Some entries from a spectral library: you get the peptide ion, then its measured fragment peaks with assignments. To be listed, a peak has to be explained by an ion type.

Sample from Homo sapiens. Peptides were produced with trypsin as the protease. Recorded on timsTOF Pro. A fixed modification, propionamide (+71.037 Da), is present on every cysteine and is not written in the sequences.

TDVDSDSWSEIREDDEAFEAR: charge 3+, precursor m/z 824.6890
(217.084 78) = b2
(316.154 58) = b3
(431.178 145) = b4
(518.215 40) = b5
(593.305 19) = y5
(610.764 25) = y10-NH3 2+
(633.240 18) = b6
(702.255 31) = b7-H2O
(837.377 56) = y7
(876.887 37) = y14 2+
(1237.546 76) = y10
(1350.625 79) = y11
(1479.676 83) = y12
(1566.719 179) = y13
(1839.802 116) = y15
(1954.845 161) = y16
(2041.871 430) = y17
(2156.903 999) = y18
(2255.971 847) = y19
(2352.998 31) = y20-H2O
(2370.998 55) = y20
(2472.048 733) = p
Chance of being right: 0.99

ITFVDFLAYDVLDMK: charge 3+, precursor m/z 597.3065
(350.134 215) = internal AYD
(393.178 369) = y3
(459.226 228) = internal VLDM
(576.303 476) = b5
(605.334 356) = y5
(705.354 277) = b6-H2O
(720.353 999) = y6
(836.447 157) = b7
(883.416 962) = y7
(954.452 735) = y8
(1067.536 620) = y9
Chance of being right: 0.99

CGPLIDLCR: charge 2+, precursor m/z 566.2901
(329.131 132) = b3
(414.218 62) = a4
(439.253 166) = internal PLID
(442.214 56) = b4
(450.752 130) = y7 2+
(462.250 289) = y3
(555.285 74) = b5
(557.287 310) = p-H2O 2+
(577.275 816) = y4
(690.361 999) = y5
(785.438 59) = y6-H2O
(803.444 342) = y6
(900.492 643) = y7
(957.522 152) = y8
Chance of being right: 0.99

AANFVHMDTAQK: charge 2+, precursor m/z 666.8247
(257.127 74) = b3
(275.174 42) = y2
(376.201 114) = a4
(404.194 85) = b4
(447.259 90) = y4
(475.267 68) = a5
(503.268 54) = b5
(562.288 54) = y5
(623.293 39) = b6-NH3
(640.319 82) = b6
(693.325 170) = y6
(812.374 41) = y7-H2O
(830.383 488) = y7
(886.387 39) = b8
(929.452 199) = y8
(987.426 77) = b9
(1041.460 46) = b10-NH3
(1186.520 58) = b11
(1190.561 235) = y10
(1261.600 115) = y11
(1332.634 999) = p
Chance of being right: 0.99